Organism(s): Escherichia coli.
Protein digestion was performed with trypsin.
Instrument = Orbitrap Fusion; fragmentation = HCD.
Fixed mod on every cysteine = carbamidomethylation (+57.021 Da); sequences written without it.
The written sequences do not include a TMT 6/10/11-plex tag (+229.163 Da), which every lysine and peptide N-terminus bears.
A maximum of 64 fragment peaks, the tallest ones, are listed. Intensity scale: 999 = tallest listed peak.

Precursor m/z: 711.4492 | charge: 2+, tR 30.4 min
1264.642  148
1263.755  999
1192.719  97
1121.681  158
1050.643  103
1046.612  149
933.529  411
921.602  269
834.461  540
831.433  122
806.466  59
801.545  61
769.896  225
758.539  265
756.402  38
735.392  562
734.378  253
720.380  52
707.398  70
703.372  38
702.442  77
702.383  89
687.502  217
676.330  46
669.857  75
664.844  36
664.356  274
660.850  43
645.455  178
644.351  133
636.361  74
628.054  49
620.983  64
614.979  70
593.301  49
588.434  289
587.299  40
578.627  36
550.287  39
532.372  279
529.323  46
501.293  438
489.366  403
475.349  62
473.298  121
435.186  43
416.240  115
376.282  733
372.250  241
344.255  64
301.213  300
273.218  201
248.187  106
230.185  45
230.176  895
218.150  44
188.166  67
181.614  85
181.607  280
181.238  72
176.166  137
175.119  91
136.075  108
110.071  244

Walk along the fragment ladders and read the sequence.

Charge 2+ and m/z 711.4492 put the neutral mass of the precursor at 1420.884 Da.

Reading the y ions from the C-terminus, with water plus a proton (19.018) as the start:
y1 376.282: +357.264 = K(+229.16)
y2 489.366: +113.084 = L/I
y3 588.434: +99.068 = V
y4 687.502: +99.068 = V
y5 758.539: +71.037 = A
y6 921.602: +163.063 = Y
y7 1050.643: +129.041 = E
y8 1121.681: +71.038 = A
How far from the last y ion to MH+? 300.21 = A with the terminal +229.16

Beginning at a proton (1.007), read the b ions from the N-terminus:
b1 301.213: +300.206 = A with the terminal +229.16
b2 372.250: +71.037 = A
b3 501.293: +129.043 = E
b4 664.356: +163.063 = Y
b5 735.392: +71.036 = A
b6 834.461: +99.069 = V
b7 933.529: +99.068 = V
b8 1046.612: +113.083 = L/I
Subtract the last b ion from the whole peptide (MH+, less water): 357.27 = K(+229.16)

Spectrum assigned to AAEYAVVLK (calc. 1420.870 Da). Telling L from I takes more than these masses.

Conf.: 0.99
Ions assigned:
imm(Y): 136.075
a1+: 273.218
b1+: 301.213
y4++: 344.255
b2+: 372.250
y1+: 376.282
a3+: 473.298
y2+: 489.366
b3+: 501.293
y3+: 588.434
a4+: 636.361
b4+: 664.356
y4+: 687.502
parent-H2O++: 702.442
a5+: 707.398
b5+: 735.392
y5+: 758.539
a6+: 806.466
b6+: 834.461
y6+: 921.602
b7+: 933.529
b8+: 1046.612
y7+: 1050.643
y8+: 1121.681